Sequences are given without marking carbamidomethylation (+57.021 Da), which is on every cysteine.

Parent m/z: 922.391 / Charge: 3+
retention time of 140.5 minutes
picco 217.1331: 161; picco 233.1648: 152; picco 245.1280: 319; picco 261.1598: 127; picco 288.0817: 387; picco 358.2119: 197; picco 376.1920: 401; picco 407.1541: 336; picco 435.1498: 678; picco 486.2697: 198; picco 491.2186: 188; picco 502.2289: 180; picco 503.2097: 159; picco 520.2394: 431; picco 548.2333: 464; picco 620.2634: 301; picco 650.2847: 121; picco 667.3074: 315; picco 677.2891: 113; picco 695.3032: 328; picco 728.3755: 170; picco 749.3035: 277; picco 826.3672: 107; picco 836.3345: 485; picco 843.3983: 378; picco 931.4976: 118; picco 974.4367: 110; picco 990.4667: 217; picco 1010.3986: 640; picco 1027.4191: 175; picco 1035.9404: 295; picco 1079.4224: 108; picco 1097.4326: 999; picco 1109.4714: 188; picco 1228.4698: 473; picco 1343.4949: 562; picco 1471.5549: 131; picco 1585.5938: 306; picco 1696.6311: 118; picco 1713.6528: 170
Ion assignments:
ion	m/z
y3	376.1920
y4	491.2186
y5	620.2634
y6	749.3035
y7	836.3345
y9	1010.3986
y10	1097.4326
y11	1228.4698
y12	1343.4949
y13	1471.5549
y14	1585.5938
y15	1713.6528
y18++	1035.9404
y19++	1109.4714
b3	288.0817
b4	435.1498
b5	548.2333
b6	695.3032
y10-H2O	1079.4224
y15-NH3	1696.6311
y18-NH3++	1027.4191
b6-H2O	677.2891
a4	407.1541
a5	520.2394
a6	667.3074
internal FP-CO	217.1331
internal FI-CO	233.1648
internal FP	245.1280
internal FI	261.1598
internal IFP	358.2119
internal PFLQ	486.2697
Assignment: N[Deamidated]GDFIFPFLQNQDMSSSSEEDNSR, probability 0.90
Molecular formula: C116H169N31O46S; Cleavages seen: 16 of 23; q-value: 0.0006; Protein's organism: Drosophila melanogaster

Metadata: Sample origin: Drosophila melanogaster. Sample details: material: whole larvae lysate; extract: anti-Myc immunoprecipitation. The digestion used trypsin. For these measurements the instrument was Q Exactive.